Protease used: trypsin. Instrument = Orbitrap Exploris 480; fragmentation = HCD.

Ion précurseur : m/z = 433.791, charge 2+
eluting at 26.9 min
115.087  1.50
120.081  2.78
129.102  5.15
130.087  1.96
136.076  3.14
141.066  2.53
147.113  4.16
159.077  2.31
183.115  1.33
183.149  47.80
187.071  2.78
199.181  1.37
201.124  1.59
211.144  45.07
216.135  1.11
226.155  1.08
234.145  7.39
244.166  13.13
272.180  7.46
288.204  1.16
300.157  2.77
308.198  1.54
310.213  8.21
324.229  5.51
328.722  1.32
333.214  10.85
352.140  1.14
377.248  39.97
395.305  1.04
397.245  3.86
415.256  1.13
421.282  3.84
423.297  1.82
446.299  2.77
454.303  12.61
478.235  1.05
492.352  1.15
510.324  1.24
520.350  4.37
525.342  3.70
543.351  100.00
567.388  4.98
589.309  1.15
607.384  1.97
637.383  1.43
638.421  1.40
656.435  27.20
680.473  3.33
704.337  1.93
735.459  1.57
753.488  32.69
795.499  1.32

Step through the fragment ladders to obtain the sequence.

The neutral mass is 865.567 Da for the 2+ precursor at m/z 433.791.

y series (read from the C-terminus; start 19.018, water plus a proton):
y1 147.113: +128.095 = K
y2 234.145: +87.032 = S
y3 333.214: +99.069 = V
y4 446.299: +113.085 = L/I
y5 543.351: +97.052 = P
y6 656.435: +113.084 = L/I
y7 753.488: +97.053 = P
MH+ exceeds the last y ion by 113.09, corresponding to L/I

Starting from a proton (1.007), the b series reads from the N-terminus:
b2 211.144: +210.137 = tentatively L/I + P, order unknown
b3 324.229: +113.085 = L/I
b4 421.282: +97.053 = P

The peptide assignment is LPLPIVSK, for which the calculated mass is 865.564 Da. Telling L from I takes more than these masses.

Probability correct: 99%
Matched peaks:
y5: 543.35
a2: 183.15
b2: 211.14
y7(2+): 377.25
y7: 753.49
y6: 656.44
y3: 333.21
internal PIV: 310.21
y5(2+): 272.18
y2: 234.15
b3: 324.23
y1-18: 129.10
internal PLPIV: 520.35
y1: 147.11
internal PIVS: 397.25
b4: 421.28
y5-18: 525.34
y4: 446.30
internal PLPIVS: 607.38
y1-17: 130.09
internal LPIV: 423.30
internal PLP: 308.20
y6-18: 638.42
y6(2+): 328.72
y2-18: 216.14